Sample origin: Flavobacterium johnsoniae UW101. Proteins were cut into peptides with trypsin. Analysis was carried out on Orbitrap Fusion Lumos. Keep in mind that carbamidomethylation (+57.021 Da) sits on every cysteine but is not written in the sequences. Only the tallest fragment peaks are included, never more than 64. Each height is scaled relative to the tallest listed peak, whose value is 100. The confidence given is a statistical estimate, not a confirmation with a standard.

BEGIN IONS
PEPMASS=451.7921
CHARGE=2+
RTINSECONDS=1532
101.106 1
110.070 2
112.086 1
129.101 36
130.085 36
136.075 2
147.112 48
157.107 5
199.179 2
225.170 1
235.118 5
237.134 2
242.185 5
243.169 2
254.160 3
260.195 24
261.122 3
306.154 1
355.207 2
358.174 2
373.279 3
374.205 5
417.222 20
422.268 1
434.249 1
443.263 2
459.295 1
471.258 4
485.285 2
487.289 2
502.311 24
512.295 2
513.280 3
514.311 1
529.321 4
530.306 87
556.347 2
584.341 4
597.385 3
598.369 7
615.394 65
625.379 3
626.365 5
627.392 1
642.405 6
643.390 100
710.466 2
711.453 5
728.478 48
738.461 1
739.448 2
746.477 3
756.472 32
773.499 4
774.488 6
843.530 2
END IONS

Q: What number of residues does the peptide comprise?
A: Length: 7 residues.

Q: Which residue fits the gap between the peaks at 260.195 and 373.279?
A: The step is 113.084; leucine or isoleucine (L/I) has residue mass 113.084 and matches it.

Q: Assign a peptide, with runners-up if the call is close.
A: RPYIILK 0.99

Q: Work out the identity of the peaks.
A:
y1 +K: 147.112
y2 +L: 260.195
y3 +I: 373.279
y6 +PYI: 746.477
b2 +RP: 254.160
b3 +Y: 417.222
b4 +I: 530.306
b5 +I: 643.390
b6 +L: 756.472
y1-H2O: 129.101
y1-NH3: 130.085
y2-H2O: 242.185
y2-NH3: 243.169
b2-NH3: 237.134
b4-H2O: 512.295
b4-NH3: 513.280
b5-H2O: 625.379
b5-NH3: 626.365
b6-H2O: 738.461
b6-NH3: 739.448
a4: 502.311
a5: 615.394
a6: 728.478
PY internal: 261.122
PYI internal: 374.205
PYII internal: 487.289
imm(K): 101.106
imm(R-NH3): 112.086
imm(Y): 136.075